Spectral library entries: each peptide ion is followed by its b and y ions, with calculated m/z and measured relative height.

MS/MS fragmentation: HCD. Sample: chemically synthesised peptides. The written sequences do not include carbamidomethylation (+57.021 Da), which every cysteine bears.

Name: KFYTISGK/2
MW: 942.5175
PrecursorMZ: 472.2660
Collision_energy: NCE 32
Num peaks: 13
147.113 18 y1
204.134 28 y2
276.171 11 b2
291.166 82 y3
404.250 29 y4
439.234 5 b3
505.298 37 y5
540.282 5 b4
653.366 5 b5
668.361 100 y6
740.398 2 b6
797.419 8 b7
815.430 98 y7

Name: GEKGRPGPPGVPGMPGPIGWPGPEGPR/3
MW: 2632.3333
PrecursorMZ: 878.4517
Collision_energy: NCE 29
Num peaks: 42
175.119 12 y1
187.071 4 b2
272.172 8 y2
329.193 14 y3
355.185 9 y7++
467.249 4 b10++
516.783 13 b11++
528.289 7 b5
555.289 4 y5
565.309 6 b12++
581.804 11 y11++
593.820 16 b13++
610.315 8 y12++
612.310 9 y6
658.841 80 y13++
659.340 69 b14++
707.867 5 b15++
709.363 100 y7
724.361 6 y14++
736.377 8 b16++
779.416 3 b8
801.398 24 y16++
841.446 11 b18++
850.932 4 y17++
869.956 12 b19++
895.442 16 y8
933.490 10 b10
952.464 49 y9
962.996 7 b20++
1032.558 42 b11
1053.533 3 y22++
1065.548 10 y10
1131.584 3 y23++
1160.094 5 y24++
1162.600 18 y11
1186.633 11 b13
1219.622 22 y12
1316.675 61 y13
1317.673 81 b14
1471.747 7 b16
1504.737 5 y15
1601.789 6 y16

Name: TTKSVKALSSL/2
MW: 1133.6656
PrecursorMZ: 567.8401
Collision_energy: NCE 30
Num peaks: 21
132.102 21 y1
203.103 42 b2
219.134 51 y2
306.166 23 y3
331.198 14 b3
415.261 9 b8++
418.230 12 b4
419.250 5 y4
458.777 16 b9++
466.792 100 y9++
502.293 19 b10++
517.316 35 y10++
618.382 21 y6
645.393 9 b6
716.430 9 b7
717.451 23 y7
804.483 77 y8
829.514 26 b8
916.546 19 b9
932.578 44 y9
1003.578 9 b10

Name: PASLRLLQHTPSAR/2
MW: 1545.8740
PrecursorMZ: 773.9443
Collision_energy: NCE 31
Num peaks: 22
169.097 35 b2
175.119 75 y1
246.156 9 y2
256.129 23 b3
369.213 12 b4
511.791 10 y9++
525.314 6 b5
531.289 18 y5
589.841 17 y10++
638.398 6 b6
646.383 8 y11++
668.347 24 y6
689.899 60 y12++
725.418 26 y13++
796.406 80 y7
879.541 4 b8
909.490 100 y8
1022.574 25 y9
1178.675 23 y10
1291.759 10 y11
1301.732 3 b12
1378.791 13 y12

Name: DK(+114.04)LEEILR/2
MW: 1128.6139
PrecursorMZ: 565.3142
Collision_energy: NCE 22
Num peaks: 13
175.119 16 y1
288.203 16 y2
358.172 47 b2
401.287 11 y3
471.256 31 b3
507.801 41 y7++
530.330 21 y4
600.299 11 b4
659.372 57 y5
729.341 8 b5
772.456 100 y6
842.425 12 b6
955.509 13 b7